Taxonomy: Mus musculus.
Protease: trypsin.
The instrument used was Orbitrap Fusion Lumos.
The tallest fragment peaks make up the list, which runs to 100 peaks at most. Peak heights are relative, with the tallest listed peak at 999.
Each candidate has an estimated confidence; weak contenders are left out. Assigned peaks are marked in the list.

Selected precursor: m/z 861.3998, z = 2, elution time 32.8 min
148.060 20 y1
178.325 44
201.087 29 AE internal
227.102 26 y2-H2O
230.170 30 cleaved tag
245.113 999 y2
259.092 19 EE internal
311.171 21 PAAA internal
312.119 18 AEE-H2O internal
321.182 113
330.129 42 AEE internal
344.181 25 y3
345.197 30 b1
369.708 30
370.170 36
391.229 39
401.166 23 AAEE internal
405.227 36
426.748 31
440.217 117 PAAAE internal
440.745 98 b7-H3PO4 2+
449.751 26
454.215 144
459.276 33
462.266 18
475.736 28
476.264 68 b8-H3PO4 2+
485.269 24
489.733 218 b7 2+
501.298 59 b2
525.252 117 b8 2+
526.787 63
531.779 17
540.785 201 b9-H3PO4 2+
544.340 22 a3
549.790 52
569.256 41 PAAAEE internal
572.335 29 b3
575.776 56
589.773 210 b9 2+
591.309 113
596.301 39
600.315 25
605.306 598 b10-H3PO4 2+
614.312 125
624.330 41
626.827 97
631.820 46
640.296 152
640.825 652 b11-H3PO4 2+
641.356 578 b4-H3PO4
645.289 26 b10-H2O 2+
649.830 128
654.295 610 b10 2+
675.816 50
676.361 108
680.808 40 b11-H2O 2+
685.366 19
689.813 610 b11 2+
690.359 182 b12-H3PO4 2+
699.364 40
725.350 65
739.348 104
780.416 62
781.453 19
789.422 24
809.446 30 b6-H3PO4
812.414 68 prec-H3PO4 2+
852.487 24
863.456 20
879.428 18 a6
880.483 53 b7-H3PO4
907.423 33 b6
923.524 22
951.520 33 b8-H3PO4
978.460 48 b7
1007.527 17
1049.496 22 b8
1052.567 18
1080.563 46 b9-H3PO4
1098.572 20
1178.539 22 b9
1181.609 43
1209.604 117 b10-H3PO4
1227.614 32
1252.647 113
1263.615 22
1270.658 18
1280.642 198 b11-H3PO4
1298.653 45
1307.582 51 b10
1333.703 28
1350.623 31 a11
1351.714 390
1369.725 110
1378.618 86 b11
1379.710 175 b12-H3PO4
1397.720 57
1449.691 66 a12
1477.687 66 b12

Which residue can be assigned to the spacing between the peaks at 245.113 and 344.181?
The separation is 99.068, consistent with valine (V) at residue mass 99.068.

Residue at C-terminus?
Glutamate, E.

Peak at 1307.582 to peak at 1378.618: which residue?
Observed difference: 71.036. Matching residue: alanine (A). Residue mass: 71.037.

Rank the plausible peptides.
1) (+229.16)-DRAS(+79.97)PAAAEEAVPE 0.99

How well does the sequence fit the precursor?
Using the theoretical m/z of 861.4009, one obtains an error of -1.2 ppm.